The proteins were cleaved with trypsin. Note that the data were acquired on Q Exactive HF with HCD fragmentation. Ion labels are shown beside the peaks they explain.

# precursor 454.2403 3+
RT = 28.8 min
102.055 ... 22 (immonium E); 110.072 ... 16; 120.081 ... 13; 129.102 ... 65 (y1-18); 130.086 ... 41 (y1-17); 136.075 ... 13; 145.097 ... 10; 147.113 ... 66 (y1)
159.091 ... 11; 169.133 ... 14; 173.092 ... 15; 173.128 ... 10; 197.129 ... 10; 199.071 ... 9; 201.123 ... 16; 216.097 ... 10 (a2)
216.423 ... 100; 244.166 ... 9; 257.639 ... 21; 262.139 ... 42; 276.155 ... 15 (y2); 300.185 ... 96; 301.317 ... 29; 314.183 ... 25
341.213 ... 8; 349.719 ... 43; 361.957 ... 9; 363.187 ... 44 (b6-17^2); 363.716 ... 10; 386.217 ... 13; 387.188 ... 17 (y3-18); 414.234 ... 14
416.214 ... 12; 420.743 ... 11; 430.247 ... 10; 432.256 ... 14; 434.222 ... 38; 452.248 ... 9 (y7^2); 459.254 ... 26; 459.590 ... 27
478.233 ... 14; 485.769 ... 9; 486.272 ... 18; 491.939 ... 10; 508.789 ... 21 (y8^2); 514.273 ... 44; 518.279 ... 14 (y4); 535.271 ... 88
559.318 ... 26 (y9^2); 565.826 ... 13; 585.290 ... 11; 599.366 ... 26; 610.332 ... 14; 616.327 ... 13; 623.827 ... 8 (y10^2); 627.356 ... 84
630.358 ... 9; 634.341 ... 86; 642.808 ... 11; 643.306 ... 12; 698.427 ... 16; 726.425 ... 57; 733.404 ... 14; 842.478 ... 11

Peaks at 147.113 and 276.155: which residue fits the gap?
They sit 129.042 apart, and that matches glutamate (E) (residue mass 129.043).

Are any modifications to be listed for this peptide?
No modification to report.

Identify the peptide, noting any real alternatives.
NETLRQTIEEK (almost certain, 99%)
Probable second peptide in the scan: TQRQLVVTATDK/3 at m/z 453.93, with y2 262.139, b3 386.217, y4 434.222, b4 514.273, y5 535.271, b5 627.356, y6 634.341, b6 726.425, y7 733.404